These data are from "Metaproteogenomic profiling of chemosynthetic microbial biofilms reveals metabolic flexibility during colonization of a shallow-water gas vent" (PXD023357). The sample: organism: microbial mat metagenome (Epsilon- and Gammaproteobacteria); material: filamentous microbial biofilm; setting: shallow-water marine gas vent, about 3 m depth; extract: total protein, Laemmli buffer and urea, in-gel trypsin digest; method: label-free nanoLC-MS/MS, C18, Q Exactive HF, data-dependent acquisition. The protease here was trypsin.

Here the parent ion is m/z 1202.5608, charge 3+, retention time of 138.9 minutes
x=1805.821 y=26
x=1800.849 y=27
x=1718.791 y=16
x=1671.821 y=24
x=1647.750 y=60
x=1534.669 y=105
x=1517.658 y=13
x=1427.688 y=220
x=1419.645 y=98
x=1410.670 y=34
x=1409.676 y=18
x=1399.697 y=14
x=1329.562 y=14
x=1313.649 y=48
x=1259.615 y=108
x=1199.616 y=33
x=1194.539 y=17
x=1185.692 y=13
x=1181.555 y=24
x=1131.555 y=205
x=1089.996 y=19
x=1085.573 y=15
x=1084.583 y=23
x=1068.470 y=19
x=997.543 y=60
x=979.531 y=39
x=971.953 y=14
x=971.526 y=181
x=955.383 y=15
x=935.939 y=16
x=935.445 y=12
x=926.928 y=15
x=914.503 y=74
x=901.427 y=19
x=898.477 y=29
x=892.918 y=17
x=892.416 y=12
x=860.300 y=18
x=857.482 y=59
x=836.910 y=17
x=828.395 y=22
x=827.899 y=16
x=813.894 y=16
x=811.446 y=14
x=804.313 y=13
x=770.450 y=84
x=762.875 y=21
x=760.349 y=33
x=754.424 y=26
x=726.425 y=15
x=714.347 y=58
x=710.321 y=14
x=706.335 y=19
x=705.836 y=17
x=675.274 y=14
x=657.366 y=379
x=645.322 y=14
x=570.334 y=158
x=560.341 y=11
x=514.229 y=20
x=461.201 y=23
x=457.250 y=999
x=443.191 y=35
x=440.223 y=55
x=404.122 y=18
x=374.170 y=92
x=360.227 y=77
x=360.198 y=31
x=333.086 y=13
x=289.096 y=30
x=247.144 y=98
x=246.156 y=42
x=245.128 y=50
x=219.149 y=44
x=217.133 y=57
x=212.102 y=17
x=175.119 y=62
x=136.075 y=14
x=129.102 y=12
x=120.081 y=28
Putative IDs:
1) FVIISGHGSVSDNNPFESALDC[Carbamidomethyl]GAC[Carbamidomethyl]GGSISLPNAR - firm
Chemical formula: C152H237N45O53S2
Calculated mass: 3604.6675 Da
Precursor mass error: -1.9 ppm
Share of listed intensity explained: 91%
Cleavages seen: 29 of 34
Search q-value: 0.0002
Measured neutral mass: 3604.661 Da
Assignments: y1 175.119, y2 246.156, y3 360.198, y4 457.250, y5 570.334, y6 657.366, y7 770.450, y8 857.482, y9 914.503, y10 971.526, y11 1131.555, y13 1259.615, y14 1419.645, y14²⁺ 710.321, y15 1534.669, y16 1647.750, y17 1718.791, y18 1805.821, y21²⁺ 1089.996, b2 247.144, b3 360.227, b5 560.341, b7 754.424, b8 811.446, b9 898.477, b10 997.543, b11 1084.583, b13 1313.649, b14 1427.688, b14²⁺ 714.347, b15²⁺ 762.875, b16 1671.821, b17 1800.849, y4-NH3 440.223, b10-H2O 979.531, b14-H2O 1409.676, b14-NH3 1410.670, b14-NH3²⁺ 705.836, b16-NH3²⁺ 827.899, b17-NH3²⁺ 892.416, b18-H2O²⁺ 935.445, b18-NH3²⁺ 935.939, a2 219.149, a7 726.425, a14 1399.697, internal-NP 212.102, internal-PF-CO 217.133, internal-PF 245.128, internal-C[Carbamidomethyl]GA 289.096, internal-DC[Carbamidomethyl]G 333.086, internal-PFE 374.170, internal-DC[Carbamidomethyl]GA 404.122, internal-PFES 461.201, internal-PFESAL 645.322, F immonium 120.081, b14-NH3²⁺ iso1 706.335, b16-NH3²⁺ iso1 828.395, b17-NH3²⁺ iso1 892.918